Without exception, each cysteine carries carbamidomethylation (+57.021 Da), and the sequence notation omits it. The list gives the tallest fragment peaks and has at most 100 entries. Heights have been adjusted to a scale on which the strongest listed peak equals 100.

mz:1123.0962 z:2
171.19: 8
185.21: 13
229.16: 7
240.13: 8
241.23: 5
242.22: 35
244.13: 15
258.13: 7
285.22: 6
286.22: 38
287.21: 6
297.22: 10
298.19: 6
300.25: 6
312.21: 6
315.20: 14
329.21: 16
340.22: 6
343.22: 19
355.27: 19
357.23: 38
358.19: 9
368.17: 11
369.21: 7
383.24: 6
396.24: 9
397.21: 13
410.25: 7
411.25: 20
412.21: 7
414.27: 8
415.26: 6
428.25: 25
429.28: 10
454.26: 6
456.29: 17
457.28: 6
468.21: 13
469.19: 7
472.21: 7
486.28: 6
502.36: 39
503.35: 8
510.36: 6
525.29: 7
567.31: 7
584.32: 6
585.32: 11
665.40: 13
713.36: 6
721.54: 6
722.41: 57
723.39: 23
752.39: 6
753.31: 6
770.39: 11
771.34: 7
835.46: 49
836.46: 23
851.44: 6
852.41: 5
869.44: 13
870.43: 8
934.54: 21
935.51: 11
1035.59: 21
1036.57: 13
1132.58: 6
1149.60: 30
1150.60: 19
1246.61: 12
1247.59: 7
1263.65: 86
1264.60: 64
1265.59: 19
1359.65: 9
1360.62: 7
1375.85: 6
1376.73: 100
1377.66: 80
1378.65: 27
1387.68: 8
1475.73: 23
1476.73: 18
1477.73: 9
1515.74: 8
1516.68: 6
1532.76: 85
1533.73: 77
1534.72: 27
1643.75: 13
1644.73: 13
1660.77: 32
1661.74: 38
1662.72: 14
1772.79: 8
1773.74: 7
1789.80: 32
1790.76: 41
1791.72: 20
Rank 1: LGDAVEQGVINNTVLGYFIGR[+10.0083]
Match probability: 99%
Next best: none close
Elemental formula: C94[13C]6H159N23[15N]4O31
Calculated monoisotopic mass: 2244.1778 Da
Precursor error: +0.0 ppm
Share of listed intensity explained: 75%
Cleavages seen: 19 of 20
Organism: Homo sapiens
Precursor neutral mass: 2244.178 Da
Labelled peaks: b2 at 171.19, y1 at 185.21, y2 at 242.22, a3 at 258.13, b3 at 286.22, a4 at 329.21, y3 at 355.27, b4 at 357.23, b4 isotope at 358.19, a5 at 428.25, b5 at 456.29, b5 isotope at 457.28, y4 at 502.36, y4 isotope at 503.35, b6-H2O at 567.31, b6 at 585.32, y5 at 665.40, b7 at 713.36, y6 at 722.41, y6 isotope at 723.39, b8-H2O at 752.39, b8 at 770.39, y7 at 835.46, y7 isotope at 836.46, b9-H2O at 851.44, b9 at 869.44, b9 isotope at 870.43, y8 at 934.54, y8 isotope at 935.51, y9 at 1035.59, y9 isotope at 1036.57, y10-NH3 at 1132.58, y10 at 1149.60, y10 isotope at 1150.60, y11-NH3 at 1246.61, y11-NH3 isotope at 1247.59, y11 at 1263.65, y11 isotope at 1264.60, y12-NH3 at 1359.65, y12-NH3 isotope at 1360.62, y12 at 1376.73, y12 isotope at 1377.66, y13 at 1475.73, y13 isotope at 1476.73, y14-NH3 at 1515.74, y14-NH3 isotope at 1516.68, y14 at 1532.76, y14 isotope at 1533.73, y15 at 1660.77, y15 isotope at 1661.74, y16-NH3 at 1772.79, y16-NH3 isotope at 1773.74, y16 at 1789.80, y16 isotope at 1790.76

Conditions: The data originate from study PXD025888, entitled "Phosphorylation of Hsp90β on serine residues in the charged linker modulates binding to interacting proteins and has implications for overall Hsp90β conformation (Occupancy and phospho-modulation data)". Sampled organism(s): Homo sapiens. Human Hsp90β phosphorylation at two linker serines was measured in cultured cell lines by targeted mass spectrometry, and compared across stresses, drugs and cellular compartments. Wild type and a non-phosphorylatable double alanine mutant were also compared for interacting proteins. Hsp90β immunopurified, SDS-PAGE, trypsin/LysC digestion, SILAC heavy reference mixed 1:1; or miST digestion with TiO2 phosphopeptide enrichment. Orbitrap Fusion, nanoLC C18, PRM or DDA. Instrument for these spectra: Orbitrap Fusion. Fragment m/z values are accurate only to about 0.5.